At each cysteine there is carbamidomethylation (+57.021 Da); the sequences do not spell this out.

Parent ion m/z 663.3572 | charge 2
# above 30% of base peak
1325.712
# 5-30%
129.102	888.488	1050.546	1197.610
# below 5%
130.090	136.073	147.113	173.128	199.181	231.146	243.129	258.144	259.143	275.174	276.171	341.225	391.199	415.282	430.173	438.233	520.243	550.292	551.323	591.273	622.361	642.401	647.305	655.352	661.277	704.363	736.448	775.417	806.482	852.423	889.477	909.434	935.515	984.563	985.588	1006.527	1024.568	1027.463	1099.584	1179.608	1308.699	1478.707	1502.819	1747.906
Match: KFDEAIALYQK (99%)
Elemental formula: C62H96N14O18
Theoretical neutral mass: 1324.7027 Da
Intensity explained: 80%
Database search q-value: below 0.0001
Neutral mass: 1324.700 Da
Stretches of unproven order: none
Peak assignments: 129.102 y1-H2O, 136.073 imm. Y, 147.113 y1, 258.144 y2-NH3, 259.143 b2-NH3, 275.174 y2, 276.171 b2, 391.199 b3, 438.233 y3, 520.243 b4, 551.323 y4, 591.273 b5, 622.361 y5, 704.363 b6, 806.482 y7, 888.488 b8, 935.515 y8, 1050.546 y9, 1179.608 b10, 1197.610 y10, 1325.712 p

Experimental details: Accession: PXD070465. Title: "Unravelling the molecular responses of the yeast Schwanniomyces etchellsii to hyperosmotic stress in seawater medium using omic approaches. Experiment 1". Digestion: trypsin. Tandem mass spectra were obtained on TripleTOF 6600+.